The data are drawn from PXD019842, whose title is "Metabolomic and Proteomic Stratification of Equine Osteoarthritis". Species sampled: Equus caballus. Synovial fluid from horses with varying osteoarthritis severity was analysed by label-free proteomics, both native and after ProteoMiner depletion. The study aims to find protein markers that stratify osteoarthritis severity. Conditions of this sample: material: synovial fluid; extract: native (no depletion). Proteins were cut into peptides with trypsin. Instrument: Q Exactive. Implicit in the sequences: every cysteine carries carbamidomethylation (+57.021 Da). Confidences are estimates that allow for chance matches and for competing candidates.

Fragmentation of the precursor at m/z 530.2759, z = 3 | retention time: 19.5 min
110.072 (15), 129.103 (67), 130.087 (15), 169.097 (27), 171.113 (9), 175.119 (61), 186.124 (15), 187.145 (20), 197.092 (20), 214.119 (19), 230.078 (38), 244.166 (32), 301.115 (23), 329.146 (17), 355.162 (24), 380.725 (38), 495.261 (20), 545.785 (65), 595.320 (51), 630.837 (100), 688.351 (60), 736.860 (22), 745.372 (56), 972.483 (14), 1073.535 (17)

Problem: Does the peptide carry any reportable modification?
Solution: No, there is none to report.

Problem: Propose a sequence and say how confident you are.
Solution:
1. VNDAVTNDRVQTTR (0.99)

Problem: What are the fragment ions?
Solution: 630.837 -> y11^2+, 545.785 -> y9^2+, 175.119 -> y1, 688.351 -> y12^2+, 745.372 -> y13^2+, 595.320 -> y10^2+, 230.078 -> ND internal, 380.725 -> y6^2+, 301.115 -> NDA internal, 736.860 -> y13-17^2+, 197.092 -> b2-17, 495.261 -> y8^2+, 214.119 -> b2, 329.146 -> b3, 1073.535 -> y9-17, 186.124 -> a2, 972.483 -> y8-17, 171.113 -> AV internal